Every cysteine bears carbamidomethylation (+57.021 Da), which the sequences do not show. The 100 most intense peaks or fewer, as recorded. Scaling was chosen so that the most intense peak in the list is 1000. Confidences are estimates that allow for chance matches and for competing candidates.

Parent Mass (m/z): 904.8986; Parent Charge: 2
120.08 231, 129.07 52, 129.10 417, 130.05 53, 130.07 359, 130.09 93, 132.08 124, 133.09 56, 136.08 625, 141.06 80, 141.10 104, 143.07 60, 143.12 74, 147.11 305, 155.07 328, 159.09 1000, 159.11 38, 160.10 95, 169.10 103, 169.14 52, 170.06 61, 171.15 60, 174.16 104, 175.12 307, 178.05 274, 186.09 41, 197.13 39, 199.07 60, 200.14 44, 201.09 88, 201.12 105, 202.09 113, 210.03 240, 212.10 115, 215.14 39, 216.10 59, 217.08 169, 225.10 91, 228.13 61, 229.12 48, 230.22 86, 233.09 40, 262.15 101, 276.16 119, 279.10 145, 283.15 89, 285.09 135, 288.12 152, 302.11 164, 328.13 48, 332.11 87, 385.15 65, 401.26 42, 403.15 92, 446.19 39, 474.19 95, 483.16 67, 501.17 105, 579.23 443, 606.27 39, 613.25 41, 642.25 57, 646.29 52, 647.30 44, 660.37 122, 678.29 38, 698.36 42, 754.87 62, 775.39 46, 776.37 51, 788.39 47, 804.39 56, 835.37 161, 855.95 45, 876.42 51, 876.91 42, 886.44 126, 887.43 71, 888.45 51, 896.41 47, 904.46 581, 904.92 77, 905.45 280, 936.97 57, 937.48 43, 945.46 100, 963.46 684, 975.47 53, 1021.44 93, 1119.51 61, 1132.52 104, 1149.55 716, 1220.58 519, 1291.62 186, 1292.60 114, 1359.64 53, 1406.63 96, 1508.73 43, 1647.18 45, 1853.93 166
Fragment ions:
y1: 147.11
y2: 276.16
y5: 660.37
y6: 775.39
y8: 963.46
y9: 1149.55
y10: 1220.58
y11: 1291.62
y12: 1406.63
b2: 302.11
y1-H2O: 129.10
y1-NH3: 130.09
y8-H2O: 945.46
y9-NH3: 1132.52
b3-H2O: 385.15
b6-H2O: 642.25
int(TDA): 288.12
int(DTD): 332.11
int(AWGM): 446.19
W immonium: 159.09
W immonium 13C: 160.10
Putative IDs:
1) WDTDAAWGMDRVEEK, probability 0.99
Matched intensity: 37%
Protein's organism: Homo sapiens
Observed mass: 1807.783 Da
Order not fixed by the main ion series: W1-D2, G8-M9, R11-E13

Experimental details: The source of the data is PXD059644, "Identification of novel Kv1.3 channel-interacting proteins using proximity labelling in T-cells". The sample originates from Homo sapiens. Enzyme: trypsin. The experiment used Q Exactive as its mass spectrometer. These are deconvoluted peaks, so an ion of higher charge, the precursor included, can appear at its 1+ m/z.